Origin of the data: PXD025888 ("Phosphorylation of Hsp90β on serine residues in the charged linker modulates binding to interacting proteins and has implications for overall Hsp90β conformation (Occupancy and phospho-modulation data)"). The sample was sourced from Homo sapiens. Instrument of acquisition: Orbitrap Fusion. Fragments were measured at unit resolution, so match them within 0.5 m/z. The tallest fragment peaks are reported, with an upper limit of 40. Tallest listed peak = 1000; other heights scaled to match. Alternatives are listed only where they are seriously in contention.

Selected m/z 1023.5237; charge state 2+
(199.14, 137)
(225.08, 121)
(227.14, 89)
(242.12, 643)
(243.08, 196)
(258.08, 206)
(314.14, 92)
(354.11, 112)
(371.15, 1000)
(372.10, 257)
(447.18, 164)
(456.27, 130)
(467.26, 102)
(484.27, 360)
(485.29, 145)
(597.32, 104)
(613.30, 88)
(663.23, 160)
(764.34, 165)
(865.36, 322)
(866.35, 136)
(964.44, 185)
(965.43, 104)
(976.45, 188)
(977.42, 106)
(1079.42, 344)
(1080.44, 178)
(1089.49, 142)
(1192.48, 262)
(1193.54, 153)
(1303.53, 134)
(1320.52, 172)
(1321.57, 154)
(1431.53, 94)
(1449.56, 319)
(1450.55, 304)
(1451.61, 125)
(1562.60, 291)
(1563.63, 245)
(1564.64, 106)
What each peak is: 225.08 b2-NH3, 242.12 b2, 354.11 b3-NH3, 371.15 b3, 372.10 b3 iso1, 447.18 y3, 456.27 a4, 467.26 b4-NH3, 484.27 b4, 485.29 b4 iso1, 597.32 b5, 663.23 y5, 764.34 y6, 865.36 y7, 866.35 y7 iso1, 964.44 y8, 965.43 y8 iso1, 1079.42 y9, 1080.44 y9 iso1, 1192.48 y10, 1193.54 y10 iso1, 1303.53 y11-NH3, 1320.52 y11, 1321.57 y11 iso1, 1431.53 y12-H2O, 1449.56 y12, 1450.55 y12 iso1, 1562.60 y13, 1563.63 y13 iso1
Match: IQEIIEQLDVTTSEYEK[Label:13C(6)15N(2)] [near certain]
Modified residues: a heavy SILAC label on K17; Chemical formula: C83[13C]6H144N18[15N]2O34; Calculated monoisotopic mass: 2045.0296 Da; Precursor mass error: +1.6 ppm; Species: Homo sapiens; Neutral mass: 2045.033 Da; Order taken from the database: I1-Q2, S13-E14, Y15-K17